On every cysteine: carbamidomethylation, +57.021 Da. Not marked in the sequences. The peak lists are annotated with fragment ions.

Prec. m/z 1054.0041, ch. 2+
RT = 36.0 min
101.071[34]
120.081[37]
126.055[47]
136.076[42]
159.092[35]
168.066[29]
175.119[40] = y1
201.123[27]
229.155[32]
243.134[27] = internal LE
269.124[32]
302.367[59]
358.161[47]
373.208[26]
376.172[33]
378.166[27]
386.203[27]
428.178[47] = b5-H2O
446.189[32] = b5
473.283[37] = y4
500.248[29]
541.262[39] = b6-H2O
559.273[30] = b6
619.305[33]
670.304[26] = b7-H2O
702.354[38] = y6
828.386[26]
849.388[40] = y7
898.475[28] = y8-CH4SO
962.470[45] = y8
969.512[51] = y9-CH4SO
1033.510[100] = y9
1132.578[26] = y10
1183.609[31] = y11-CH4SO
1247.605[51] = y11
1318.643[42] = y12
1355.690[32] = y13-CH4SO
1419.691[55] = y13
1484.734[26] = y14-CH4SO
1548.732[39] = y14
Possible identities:
  GTDTALETADVALM[+15.9949]NDNLAR - 99%
Precursor mass error: +1.8 ppm | Share of listed intensity explained: 59% | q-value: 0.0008 | Observed mass: 2105.994 Da

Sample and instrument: Sample organism: Legionella pneumophila. The sample was digested using trypsin. The fragmentation method was HCD, and the measurements were made on Q Exactive.